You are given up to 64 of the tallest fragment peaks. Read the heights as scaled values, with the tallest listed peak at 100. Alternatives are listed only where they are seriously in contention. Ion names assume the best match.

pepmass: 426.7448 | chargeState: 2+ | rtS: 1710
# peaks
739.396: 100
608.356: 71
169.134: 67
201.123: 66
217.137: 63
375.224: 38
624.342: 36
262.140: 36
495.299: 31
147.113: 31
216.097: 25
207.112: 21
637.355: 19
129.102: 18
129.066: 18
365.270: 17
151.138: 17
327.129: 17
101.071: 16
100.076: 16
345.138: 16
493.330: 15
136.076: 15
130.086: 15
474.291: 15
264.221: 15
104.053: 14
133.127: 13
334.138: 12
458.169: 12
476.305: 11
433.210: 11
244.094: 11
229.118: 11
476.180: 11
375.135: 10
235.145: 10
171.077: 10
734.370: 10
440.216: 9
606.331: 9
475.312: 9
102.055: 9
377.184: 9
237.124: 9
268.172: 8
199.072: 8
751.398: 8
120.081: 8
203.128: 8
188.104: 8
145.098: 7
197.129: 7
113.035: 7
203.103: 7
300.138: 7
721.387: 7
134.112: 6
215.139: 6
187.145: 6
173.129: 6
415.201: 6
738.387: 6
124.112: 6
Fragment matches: 151.138 [y1 +K[Label:2H(4)]], 264.221 [y2 +L], 365.270 [y3 +T], 493.330 [y4 +Q], 608.356 [y5 +D], 739.396 [y6 +M], 133.127 [y1-H2O], 134.112 [y1-NH3], 476.305 [y4-NH3], 721.387 [y6-H2O], 217.137 [a2], 327.129 [internal DQT-H2O], 345.138 [internal DQT], 375.135 [internal MDQ], 476.180 [internal MDQT], 101.071 [immonium Q], 104.053 [immonium M]
Likeliest peptide: IMDQTLK[Label:2H(4)]
Conf.: 0.99
Other possibilities: none found
Modifications: a SILAC label on K7 | Elemental formula: C36H61[2H]4N9O12S | Mass error: +3.0 ppm | Intensity explained: 37% | Backbone bonds with an ion: 6 of 6 | Observed mass: 851.475 Da | Residues the ladder does not order: none

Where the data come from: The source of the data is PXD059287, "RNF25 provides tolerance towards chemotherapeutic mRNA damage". Material from Homo sapiens was analysed. Experimental condition: strain: HAP1; material: cells; dose: 5 µM; time: 4 hours; extract: diGly (ubiquitin remnant) peptide enrichment. Digestion protease: trypsin. Precursors were fragmented using HCD; instrument: Q Exactive Plus.